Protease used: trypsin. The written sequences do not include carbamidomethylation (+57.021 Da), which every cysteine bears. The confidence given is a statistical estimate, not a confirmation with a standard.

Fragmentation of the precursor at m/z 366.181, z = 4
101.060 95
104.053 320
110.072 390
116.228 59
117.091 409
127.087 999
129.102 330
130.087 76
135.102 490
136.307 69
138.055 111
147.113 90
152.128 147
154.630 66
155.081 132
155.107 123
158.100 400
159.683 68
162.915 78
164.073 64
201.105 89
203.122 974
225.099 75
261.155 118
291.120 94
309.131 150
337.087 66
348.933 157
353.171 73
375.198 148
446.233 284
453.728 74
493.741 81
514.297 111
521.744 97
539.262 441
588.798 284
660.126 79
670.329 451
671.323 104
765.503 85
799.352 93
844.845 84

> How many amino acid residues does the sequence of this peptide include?
Residue count: 14.

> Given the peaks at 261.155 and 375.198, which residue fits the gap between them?
The match is asparagine (N): gap 114.043, residue mass 114.043.

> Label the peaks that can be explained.
a2 = 127.087, y6 = 670.329, y10(2+) = 539.262, imm H = 110.072, y1-H2O = 129.102, imm M = 104.053, y4 = 446.233, y11(2+) = 588.798, internal GNH = 309.131, y3 = 375.198, b2 = 155.081, y2 = 261.155, y1 = 147.113, y1-NH3 = 130.087, internal SH = 225.099, y8(2+) = 453.728

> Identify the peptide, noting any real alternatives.
GPMVGNHVSHANNK
Confidence: high, 99%

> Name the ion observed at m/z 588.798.
The ion y11(2+) gives the peak at m/z 588.798; it corresponds to the last 11 residues (VGNHVSHANNK), charge 2+.

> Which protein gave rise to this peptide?
Large ribosomal subunit protein bL28 (rpmB, A0A086RV70, Helicobacter pylori), residues 11 to 24.

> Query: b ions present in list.
b2.